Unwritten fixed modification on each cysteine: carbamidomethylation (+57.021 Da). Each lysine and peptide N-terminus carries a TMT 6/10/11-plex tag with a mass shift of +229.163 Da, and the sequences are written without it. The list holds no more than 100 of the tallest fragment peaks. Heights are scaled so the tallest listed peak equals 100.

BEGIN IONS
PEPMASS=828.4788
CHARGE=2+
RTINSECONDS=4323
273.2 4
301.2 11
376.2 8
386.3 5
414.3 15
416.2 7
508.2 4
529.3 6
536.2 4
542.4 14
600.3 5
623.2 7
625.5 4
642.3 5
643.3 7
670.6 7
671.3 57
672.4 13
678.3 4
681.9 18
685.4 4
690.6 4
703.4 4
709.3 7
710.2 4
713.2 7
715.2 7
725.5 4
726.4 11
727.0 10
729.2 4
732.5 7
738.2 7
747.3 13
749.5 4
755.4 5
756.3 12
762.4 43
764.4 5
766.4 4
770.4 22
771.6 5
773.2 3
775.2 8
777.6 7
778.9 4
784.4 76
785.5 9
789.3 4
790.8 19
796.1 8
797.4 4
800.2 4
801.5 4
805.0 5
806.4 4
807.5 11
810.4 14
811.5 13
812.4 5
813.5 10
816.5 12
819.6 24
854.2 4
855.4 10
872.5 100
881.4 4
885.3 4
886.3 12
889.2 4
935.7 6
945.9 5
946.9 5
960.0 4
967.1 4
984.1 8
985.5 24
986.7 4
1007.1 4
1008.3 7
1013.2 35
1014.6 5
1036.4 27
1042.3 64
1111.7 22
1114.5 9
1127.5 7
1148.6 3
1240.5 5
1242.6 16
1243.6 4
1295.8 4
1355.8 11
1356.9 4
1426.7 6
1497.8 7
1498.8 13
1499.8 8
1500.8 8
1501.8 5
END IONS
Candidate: AIQEIPPGIFWR
ID confidence: confident
PTMs: only the fixed ones
Molecular formula: C77[13C]4H123N18[15N]O18
Mass error: +2.0 ppm
Matched intensity: 39%
Bond coverage: 7 of 11
Protein: Teneurin-3 (TENM3, Q9P273)
Position in protein: 394-405
Neutral mass: 1654.943 Da
Order taken from the database: P6-I9, W11-R12
Annotated peaks: 273.2 (a1+), 301.2 (b1+), 386.3 (a2+), 414.3 (b2+), 508.2 (y3+), 542.4 (b3+), 643.3 (a4+), 671.3 (b4+), 672.4 (b4+ isotope), 766.4 (b5-H2O+), 784.4 (b5+), 785.5 (b5+ isotope), 819.6 (parent-H2O++), 855.4 (y7-NH3+), 872.5 (y7+), 985.5 (y8+), 986.7 (y8+ isotope), 1114.5 (y9+), 1148.6 (b9+), 1242.6 (y10+), 1243.6 (y10+ isotope), 1295.8 (b10+), 1355.8 (y11+), 1356.9 (y11+ isotope)

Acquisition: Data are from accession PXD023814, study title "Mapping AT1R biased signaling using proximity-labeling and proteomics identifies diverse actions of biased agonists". The sample derives from Homo sapiens. Conditions of this sample: material: cells (streptavidin-enriched proximity-labeled proteins); genotype: doxycycline-inducible AT1R-APEX overexpression; extract: biotin-streptavidin enrichment; method: TMT multiplexed labeling, Orbitrap. Protease used: trypsin. The technique used to fragment the peptides was CID. Expect fragment mass errors of up to 0.5 m/z.